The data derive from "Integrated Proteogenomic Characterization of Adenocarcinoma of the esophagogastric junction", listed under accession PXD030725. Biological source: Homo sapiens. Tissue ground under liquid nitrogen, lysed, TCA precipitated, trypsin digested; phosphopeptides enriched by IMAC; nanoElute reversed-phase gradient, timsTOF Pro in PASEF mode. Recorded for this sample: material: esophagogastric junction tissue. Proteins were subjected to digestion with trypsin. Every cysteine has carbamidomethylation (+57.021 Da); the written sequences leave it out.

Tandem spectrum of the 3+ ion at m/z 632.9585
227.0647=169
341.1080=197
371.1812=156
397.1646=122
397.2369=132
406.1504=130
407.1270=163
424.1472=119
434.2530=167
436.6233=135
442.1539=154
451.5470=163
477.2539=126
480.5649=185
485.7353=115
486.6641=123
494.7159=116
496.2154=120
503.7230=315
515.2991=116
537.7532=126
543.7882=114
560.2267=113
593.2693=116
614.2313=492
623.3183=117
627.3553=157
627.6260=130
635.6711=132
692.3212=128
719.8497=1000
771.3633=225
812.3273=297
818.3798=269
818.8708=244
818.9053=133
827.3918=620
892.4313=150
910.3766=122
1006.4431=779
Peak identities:
* 614.2313 = y6
* 812.3273 = y8 +PT
* 1006.4431 = y10 +PP
* 503.7230 = y10^2
* 719.8497 = y14^2
* 827.3918 = y16^2 +NT
* 494.7159 = y10-H2O^2
* 818.3798 = y16-H2O^2
* 818.8708 = y16-NH3^2
* 227.0647 = b2-NH3
* 341.1080 = b3-NH3
* 442.1539 = b4-NH3
* 485.7353 = b9-H2O^2
* 627.3553 = int PVVHPP
Possible sequences:
* DQNTPVVHPPPTPGSCGH	high, 90%
Molecular formula: C80H121N25O27S | Theoretical neutral mass: 1895.8584 Da | Mass error: -2.5 ppm | Explained intensity: 58% | Bond coverage: 5 of 17 | Organism: Homo sapiens | Peptide ends: one end was not made by the enzyme | Order not fixed by the main ion series: D1-Q2, N3-T4, P5-H8, P11-T12, P13-H18